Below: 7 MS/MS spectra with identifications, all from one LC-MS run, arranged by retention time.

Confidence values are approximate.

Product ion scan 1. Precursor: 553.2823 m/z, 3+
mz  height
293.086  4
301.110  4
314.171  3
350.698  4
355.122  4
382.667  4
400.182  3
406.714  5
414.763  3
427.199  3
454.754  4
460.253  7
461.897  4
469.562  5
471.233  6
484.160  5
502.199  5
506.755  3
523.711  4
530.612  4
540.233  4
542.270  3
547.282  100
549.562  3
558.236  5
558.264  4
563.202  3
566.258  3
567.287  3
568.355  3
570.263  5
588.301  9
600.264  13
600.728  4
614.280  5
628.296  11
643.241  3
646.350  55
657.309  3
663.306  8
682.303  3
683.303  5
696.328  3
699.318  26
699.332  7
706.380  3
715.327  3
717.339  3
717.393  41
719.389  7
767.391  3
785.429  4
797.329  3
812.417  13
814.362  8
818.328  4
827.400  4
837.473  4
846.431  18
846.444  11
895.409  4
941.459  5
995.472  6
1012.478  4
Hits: {"VVGQDEALEAVSDAVR": "very likely, 90%"}
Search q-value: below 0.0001
What each peak is: 460.253 y4 | 547.282 y5 | 646.350 y6 | 717.393 y7 | 846.431 y8 | 628.296 b6 | 699.332 b7 | 812.417 b8 | 941.459 b9 | 682.303 b7-NH3 | 995.472 b10-NH3 | 314.171 int EAL | 400.182 int VGQD

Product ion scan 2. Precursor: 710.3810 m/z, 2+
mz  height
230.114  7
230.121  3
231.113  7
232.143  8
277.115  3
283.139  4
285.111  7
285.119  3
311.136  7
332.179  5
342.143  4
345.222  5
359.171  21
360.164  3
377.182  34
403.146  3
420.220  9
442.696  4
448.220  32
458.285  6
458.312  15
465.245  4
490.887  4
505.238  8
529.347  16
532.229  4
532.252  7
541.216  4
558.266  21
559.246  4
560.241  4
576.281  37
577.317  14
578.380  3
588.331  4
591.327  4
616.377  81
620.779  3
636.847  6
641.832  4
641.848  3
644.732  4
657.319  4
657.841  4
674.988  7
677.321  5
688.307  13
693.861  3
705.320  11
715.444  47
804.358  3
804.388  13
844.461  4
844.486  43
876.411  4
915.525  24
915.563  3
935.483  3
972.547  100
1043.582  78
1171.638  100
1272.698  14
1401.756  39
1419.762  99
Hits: {"FTQAGAEVSALLGR": "near certain, 99%"}
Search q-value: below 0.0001
What each peak is: 232.143 y2 | 345.222 y3 | 458.312 y4 | 529.347 y5 | 616.377 y6 | 715.444 y7 | 844.486 y8 | 915.525 y9 | 972.547 y10 | 1043.582 y11 | 1171.638 y12 | 1272.698 y13 | 636.847 y13++ | 377.182 b3 | 448.220 b4 | 505.238 b5 | 576.281 b6 | 705.320 b7 | 804.388 b8 | 577.317 y12-H2O++ | 231.113 b2-H2O | 359.171 b3-H2O | 558.266 b6-H2O | 559.246 b6-NH3 | 677.321 a7 | 1419.762 prec | 230.114 int TQ

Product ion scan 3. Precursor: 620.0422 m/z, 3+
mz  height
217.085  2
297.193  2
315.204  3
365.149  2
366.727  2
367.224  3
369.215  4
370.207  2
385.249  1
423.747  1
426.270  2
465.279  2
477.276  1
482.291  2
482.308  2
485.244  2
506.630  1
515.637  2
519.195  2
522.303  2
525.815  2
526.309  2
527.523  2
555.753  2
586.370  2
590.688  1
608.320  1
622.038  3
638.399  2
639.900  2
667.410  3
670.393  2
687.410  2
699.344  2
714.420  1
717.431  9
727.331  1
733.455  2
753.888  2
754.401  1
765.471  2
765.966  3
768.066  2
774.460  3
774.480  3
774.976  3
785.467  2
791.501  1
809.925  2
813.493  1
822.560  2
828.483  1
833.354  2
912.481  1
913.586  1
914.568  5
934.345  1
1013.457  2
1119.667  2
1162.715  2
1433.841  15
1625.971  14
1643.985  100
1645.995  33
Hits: {"TLPIGTIIHNIELKPAK": "very likely, 90%"}
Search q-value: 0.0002
What each peak is: 315.204 y3 | 1162.715 y10 | 638.399 y11++ | 1433.841 y13 | 717.431 y13++ | 1643.985 y15 | 482.291 b5 | 297.193 y3-H2O | 426.270 y4-NH3 | 667.410 y6-H2O | 765.471 y14-NH3++ | 1625.971 y15-H2O | 813.493 y15-H2O++ | 791.501 b8-H2O | 522.303 b10-NH3++ | 369.215 int PIGT | 385.249 int IGTI | 765.966 y14-NH3++ 13C

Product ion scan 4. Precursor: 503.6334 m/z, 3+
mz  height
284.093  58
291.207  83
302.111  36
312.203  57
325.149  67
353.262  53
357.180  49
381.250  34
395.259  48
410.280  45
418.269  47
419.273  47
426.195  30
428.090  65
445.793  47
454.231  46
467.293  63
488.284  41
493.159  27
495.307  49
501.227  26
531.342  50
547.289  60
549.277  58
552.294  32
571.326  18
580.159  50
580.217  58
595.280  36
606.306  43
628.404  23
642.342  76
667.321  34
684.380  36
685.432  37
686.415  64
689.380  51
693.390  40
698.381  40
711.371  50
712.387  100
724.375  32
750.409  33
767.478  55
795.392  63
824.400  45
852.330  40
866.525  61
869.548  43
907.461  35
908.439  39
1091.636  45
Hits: {"DWKPLALGPLIASK": "very likely, 90%"}
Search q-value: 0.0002
What each peak is: 418.269 y4 | 531.342 y5 | 628.404 y6 | 685.432 y7 | 869.548 y9 | 302.111 b2 | 711.371 b6 | 1091.636 b10

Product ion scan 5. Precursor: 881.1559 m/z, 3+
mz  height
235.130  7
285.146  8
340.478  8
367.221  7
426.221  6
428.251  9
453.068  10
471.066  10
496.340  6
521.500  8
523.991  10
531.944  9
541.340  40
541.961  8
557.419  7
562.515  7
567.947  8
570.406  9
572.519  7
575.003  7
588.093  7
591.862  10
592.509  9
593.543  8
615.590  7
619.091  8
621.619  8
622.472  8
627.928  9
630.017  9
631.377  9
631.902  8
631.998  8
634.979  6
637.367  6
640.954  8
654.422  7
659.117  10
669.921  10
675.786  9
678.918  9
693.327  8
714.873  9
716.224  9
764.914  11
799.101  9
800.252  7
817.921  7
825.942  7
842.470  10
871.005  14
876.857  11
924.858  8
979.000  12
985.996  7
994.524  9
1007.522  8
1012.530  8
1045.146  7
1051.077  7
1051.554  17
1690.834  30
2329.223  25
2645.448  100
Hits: {"ALKDIIAILGMDELSEEDKLVVAR": "very likely, 90%"}
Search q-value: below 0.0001
What each peak is: 1690.834 y15 | 994.524 y18++ | 1051.077 y19++ | 2329.223 y21 | 428.251 b4 | 541.340 b5 | 654.422 b6 | 979.000 b18++

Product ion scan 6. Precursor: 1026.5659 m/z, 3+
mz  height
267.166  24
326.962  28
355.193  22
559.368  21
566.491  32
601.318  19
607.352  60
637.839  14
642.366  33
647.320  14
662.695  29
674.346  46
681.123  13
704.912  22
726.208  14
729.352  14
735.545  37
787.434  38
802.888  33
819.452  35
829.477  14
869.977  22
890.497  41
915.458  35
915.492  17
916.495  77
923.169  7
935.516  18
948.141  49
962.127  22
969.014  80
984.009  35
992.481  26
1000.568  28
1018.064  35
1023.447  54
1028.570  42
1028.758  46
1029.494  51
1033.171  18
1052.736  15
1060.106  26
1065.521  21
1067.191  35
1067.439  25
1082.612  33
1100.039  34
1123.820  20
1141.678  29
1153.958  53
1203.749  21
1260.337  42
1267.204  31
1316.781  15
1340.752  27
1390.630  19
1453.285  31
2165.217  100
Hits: {"QIALAIRDEVVDLEATGAAIIQIDEAALR": "very likely, 90%"}
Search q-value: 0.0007
What each peak is: 674.346 y6 | 787.434 y7 | 915.492 y8 | 1028.570 y9 | 1141.678 y10 | 642.366 y12++ | 1340.752 y13 | 935.516 y18++ | 969.014 b19++

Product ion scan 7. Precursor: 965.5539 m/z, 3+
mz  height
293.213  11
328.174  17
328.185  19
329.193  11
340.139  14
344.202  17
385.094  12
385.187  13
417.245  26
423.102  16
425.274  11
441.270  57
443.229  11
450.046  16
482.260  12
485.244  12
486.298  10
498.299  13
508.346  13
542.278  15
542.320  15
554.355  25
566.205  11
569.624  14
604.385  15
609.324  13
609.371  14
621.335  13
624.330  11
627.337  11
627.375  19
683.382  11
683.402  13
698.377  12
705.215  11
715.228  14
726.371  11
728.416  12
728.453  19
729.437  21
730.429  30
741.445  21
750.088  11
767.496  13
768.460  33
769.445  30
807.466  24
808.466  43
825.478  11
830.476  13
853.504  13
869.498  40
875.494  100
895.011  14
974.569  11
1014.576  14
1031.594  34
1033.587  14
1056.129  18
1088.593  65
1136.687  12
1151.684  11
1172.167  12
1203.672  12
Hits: {"DVLLLDVTPLTLGIETLGGVFTPLIER": "very likely, 90%"}
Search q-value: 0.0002
What each peak is: 417.245 y3 | 627.375 y5 | 728.416 y6 | 875.494 y7 | 974.569 y8 | 1031.594 y9 | 1088.593 y10 | 328.185 b3 | 441.270 b4 | 554.355 b5 | 768.460 b7 | 869.498 b8 | 609.371 y5-H2O | 1014.576 y9-NH3 | 425.274 int PLTL

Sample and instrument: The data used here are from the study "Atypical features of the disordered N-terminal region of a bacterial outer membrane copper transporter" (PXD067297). The origin of the sample is Caulobacter vibrioides NA1000. Conditions of this sample: strain: NA1000; medium: PYE. Proteolysis was carried out with trypsin. The experiment used timsTOF Pro as its mass spectrometer.